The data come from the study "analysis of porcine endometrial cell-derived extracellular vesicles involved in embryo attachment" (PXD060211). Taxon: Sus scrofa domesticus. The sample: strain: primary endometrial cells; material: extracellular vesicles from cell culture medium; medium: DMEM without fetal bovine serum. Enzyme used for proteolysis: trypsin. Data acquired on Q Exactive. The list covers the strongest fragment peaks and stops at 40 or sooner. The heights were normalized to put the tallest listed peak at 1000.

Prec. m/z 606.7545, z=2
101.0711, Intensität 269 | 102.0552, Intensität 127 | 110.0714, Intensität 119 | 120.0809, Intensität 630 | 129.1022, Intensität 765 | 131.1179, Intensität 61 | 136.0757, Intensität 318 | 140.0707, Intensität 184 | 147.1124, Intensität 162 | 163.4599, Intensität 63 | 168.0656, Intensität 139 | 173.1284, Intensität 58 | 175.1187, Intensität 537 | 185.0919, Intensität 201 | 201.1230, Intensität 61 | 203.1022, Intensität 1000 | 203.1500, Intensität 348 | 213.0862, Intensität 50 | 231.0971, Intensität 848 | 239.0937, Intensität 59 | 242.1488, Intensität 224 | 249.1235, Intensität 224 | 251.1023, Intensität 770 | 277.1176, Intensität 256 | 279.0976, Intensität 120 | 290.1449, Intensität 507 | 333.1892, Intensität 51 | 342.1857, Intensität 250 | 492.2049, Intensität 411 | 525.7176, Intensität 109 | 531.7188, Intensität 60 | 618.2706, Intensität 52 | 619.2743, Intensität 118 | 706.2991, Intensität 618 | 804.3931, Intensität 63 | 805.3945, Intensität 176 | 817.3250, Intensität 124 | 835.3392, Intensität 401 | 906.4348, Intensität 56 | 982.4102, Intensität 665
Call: TEFEVDSDDR
Conf.: 0.99
Could also be: none
Calculated monoisotopic mass: 1211.4942 Da
Matched intensity: 57%
Bonds covered: 6 of 9
Precursor neutral mass: 1211.494 Da
Fragment ions: {"203.10": "a2", "231.10": "b2", "982.41": "y8", "120.08": "F immonium", "706.30": "y6", "175.12": "y1", "290.14": "y2", "492.20": "y4", "835.34": "y7", "277.12": "int(EF)", "249.12": "int(EF-CO)", "102.06": "E immonium", "817.33": "y7-H2O", "213.09": "b2-H2O"}